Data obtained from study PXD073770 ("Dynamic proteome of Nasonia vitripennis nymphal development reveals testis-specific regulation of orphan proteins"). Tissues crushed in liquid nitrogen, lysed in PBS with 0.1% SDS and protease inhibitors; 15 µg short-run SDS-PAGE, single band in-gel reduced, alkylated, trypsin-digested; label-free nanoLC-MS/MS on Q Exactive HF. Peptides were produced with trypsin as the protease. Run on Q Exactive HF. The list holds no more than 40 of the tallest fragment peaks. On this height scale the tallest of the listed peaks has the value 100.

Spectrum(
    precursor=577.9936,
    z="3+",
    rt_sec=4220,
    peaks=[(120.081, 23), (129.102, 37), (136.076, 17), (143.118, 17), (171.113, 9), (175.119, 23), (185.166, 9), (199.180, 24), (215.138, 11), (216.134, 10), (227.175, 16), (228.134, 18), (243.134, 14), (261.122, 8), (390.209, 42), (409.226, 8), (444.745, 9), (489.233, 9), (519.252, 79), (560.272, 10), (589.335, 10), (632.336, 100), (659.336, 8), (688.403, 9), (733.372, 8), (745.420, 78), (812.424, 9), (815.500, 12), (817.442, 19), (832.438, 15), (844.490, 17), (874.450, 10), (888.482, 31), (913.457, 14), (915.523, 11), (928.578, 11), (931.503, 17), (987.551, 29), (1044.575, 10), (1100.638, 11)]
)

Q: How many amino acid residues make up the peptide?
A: Length: 15 residues.

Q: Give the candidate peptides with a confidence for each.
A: {"SKLPYVEAVILESQR": "98%"}

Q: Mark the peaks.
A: 136.076 = immonium Y; 143.118 = internal AV-CO; 171.113 = internal AV; 175.119 = y1; 199.180 = internal IL-CO; 215.138 = internal LE-CO; 216.134 = b2; 227.175 = internal IL; 243.134 = internal LE; 261.122 = internal PY; 390.209 = y3; 409.226 = b7++; 444.745 = b8++; 489.233 = internal PYVE; 519.252 = y4; 560.272 = internal PYVEA; 589.335 = b5; 632.336 = y5; 659.336 = internal PYVEAV; 688.403 = b6; 745.420 = y6; 817.442 = b7; 844.490 = y7; 888.482 = b8; 915.523 = y8; 987.551 = b9; 1044.575 = y9; 1100.638 = b10